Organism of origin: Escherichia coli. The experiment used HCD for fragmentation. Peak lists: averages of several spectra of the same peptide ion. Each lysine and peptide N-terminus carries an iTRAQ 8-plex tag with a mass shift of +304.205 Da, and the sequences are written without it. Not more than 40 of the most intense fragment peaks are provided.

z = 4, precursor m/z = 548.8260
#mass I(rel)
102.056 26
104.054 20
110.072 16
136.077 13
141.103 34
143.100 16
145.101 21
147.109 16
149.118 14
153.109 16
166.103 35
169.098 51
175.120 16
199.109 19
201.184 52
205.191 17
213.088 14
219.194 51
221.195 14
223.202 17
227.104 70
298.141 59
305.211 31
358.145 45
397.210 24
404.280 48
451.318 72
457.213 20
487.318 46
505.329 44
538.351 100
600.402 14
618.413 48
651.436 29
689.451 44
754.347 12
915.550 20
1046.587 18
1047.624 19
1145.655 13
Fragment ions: 451.318 [y1] | 538.351 [y2] | 651.436 [y3] | 404.280 [b1] | 505.329 [b2] | 618.413 [b3] | 689.451 [b4] | 915.550 [b6] | 1046.587 [b7] | 1145.655 [b8] | 487.318 [b2-H2O] | 600.402 [b3-H2O] | 141.103 [int(AP-CO)] | 169.098 [int(AP)] | 199.109 [int(PE-CO)] | 227.104 [int(PE)] | 298.141 [int(APE)] | 358.145 [int(PEM)] | 397.210 [int(VPAE)] | 457.213 [int(PEMV)] | 102.056 [imm E] | 104.054 [imm M] | 305.211 [tag ion]
Leading candidate: VTLAPEMVPAEVISK
Conf.: near certain
Runners-up: none
Monoisotopic mass: 2191.2748 Da
Backbone bonds with an ion: 10 of 14
Protein: N-acetylglucosamine-6-phosphate deacetylase (nagA, P0AF18)
Position in protein: 169-183
Organism: Escherichia coli
Order taken from the database: P5-E6, P9-V12